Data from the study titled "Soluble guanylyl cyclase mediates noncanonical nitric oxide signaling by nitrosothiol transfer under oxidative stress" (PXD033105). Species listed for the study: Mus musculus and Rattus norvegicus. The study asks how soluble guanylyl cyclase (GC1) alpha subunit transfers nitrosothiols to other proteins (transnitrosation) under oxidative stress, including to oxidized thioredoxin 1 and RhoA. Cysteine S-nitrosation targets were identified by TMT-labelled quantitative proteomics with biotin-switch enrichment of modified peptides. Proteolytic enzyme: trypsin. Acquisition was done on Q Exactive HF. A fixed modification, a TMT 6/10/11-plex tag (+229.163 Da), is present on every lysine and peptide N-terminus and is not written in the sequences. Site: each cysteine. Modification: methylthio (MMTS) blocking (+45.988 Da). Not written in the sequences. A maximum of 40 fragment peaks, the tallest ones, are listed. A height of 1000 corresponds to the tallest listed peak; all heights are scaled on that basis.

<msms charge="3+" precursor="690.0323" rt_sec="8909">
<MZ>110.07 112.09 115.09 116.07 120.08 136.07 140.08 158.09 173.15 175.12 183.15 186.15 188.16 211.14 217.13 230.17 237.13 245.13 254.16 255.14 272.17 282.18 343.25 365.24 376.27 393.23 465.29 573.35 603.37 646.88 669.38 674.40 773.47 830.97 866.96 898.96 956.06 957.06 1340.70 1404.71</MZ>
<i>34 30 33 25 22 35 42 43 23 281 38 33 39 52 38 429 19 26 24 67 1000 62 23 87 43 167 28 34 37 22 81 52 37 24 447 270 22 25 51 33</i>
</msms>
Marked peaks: y1 +R (175.12), y2 +P (272.17), b1 +Y (393.23), b3 +PL (603.37), b4 +A (674.40), b5 +V (773.47), b6²⁺ +R (465.29), b13²⁺ (898.96), y1-NH3 (158.09), y2-H2O (254.16), y2-NH3 (255.14), a1 (365.24), int PL-CO (183.15), int PL (211.14), int PF-CO (217.13), int PF (245.13), int PLA (282.18), Imm-R-NH3 (112.09), Imm-F (120.08), Imm-Y (136.07), cleaved tag (230.17)
Suggested sequence: YPLAVRPFYTM(ox)PDPR
Est. probability: 0.99
Mods: oxidation on M11
Error: -3.1 ppm
Matched intensity: 73%
Neutral mass: 2067.075 Da